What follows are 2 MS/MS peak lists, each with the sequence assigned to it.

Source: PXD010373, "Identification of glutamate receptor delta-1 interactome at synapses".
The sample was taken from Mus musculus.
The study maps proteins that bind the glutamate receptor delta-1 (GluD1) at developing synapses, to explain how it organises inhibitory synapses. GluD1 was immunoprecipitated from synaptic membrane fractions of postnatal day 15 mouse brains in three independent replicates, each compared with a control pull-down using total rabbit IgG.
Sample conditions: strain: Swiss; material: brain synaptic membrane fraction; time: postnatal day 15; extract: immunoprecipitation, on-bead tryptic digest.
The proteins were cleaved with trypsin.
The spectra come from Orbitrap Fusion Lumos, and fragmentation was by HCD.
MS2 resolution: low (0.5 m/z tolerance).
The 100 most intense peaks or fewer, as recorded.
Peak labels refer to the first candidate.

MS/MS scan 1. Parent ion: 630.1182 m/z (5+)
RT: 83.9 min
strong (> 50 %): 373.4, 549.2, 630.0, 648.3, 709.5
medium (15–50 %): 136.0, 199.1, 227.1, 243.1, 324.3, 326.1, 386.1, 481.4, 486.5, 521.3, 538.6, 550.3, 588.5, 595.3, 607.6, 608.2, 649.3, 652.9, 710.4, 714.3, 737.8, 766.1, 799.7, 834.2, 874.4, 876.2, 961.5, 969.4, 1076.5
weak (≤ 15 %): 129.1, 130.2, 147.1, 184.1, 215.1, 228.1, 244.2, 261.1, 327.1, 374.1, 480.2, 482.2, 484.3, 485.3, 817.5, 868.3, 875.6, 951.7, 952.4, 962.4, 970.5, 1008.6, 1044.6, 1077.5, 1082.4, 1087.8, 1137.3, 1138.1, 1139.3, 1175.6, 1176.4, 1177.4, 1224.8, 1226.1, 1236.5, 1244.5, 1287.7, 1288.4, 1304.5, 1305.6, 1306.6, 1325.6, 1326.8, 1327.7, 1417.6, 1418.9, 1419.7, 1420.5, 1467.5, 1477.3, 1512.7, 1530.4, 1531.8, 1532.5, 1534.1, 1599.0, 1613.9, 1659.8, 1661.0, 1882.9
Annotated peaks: y(1) +K at 147.1, y(4)^2 +EML at 261.1, y(8) at 961.5, y(8)^2 at 481.4, y(9) +D at 1076.5, y(9)^2 at 538.6, y(10) +V at 1175.6, y(10)^2 at 588.5, y(11) +E at 1304.5, y(11)^2 at 652.9, y(12) +I at 1417.6, y(12)^2 at 709.5, y(13)^2 +I at 766.1, y(14) +E at 1659.8, y(16)^2 +DQ at 952.4, y(17)^2 +L at 1008.6, y(19)^2 +SA at 1087.8, y(20)^2 +V at 1137.3, b(3) +RDN at 386.1, b(4) +Y at 549.2, b(6)^2 +VP at 373.4, b(7) +E at 874.4, b(11) at 1244.5, y(2)-NH3 at 243.1, y(3)-NH3 at 374.1, y(11)-NH3 at 1287.7, a(1) or y(1)-H2O at 129.1, b(5) or y(5) at 648.3, immonium Y at 136.0, b(4) isotope at 550.3, y(8) isotope at 962.4, y(9) isotope at 1077.5, y(10) isotope at 1176.4, y(11) isotope at 1305.6
Plausible peptides:
- RDNYVPEVSALDQEIIEVDPDTKEMLK | high
Modified residues: none; Theoretical neutral mass: 3145.5489 Da; Species: Mus musculus

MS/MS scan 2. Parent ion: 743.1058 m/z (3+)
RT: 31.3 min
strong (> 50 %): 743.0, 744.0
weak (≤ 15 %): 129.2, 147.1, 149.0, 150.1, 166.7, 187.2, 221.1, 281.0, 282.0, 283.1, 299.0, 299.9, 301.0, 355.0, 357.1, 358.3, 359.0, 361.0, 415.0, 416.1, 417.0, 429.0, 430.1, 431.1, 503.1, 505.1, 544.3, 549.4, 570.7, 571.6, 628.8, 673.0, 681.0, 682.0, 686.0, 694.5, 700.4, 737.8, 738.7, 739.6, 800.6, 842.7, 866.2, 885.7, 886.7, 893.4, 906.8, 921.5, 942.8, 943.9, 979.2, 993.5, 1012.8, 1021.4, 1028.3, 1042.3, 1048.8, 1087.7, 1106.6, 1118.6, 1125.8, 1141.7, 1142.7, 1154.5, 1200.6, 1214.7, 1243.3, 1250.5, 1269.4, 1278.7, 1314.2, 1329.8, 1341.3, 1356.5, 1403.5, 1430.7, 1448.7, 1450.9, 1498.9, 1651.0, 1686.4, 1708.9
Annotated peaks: y(1) +K at 147.1, y(3) +RL at 416.1, y(7)^2 at 415.0, y(10)^2 +PSK at 570.7, y(15)^2 at 842.7, y(17)^2 +TV at 942.8, y(17)^3 at 628.8, y(18)^2 +T at 993.5, y(19)^2 +G at 1021.4, b(11) at 1087.7, b(14)^2 +PSK at 700.4, b(15) +V at 1498.9, b(18)^2 +VIT at 906.8, b(20)^3 +RL at 694.5, y(1)-H2O at 129.2, y(19)-H2O^2 at 1012.8
Plausible peptides:
- ANGTTVHVGIHPSKVVITRLK | fairly high
Modified residues: none; Theoretical neutral mass: 2226.2961 Da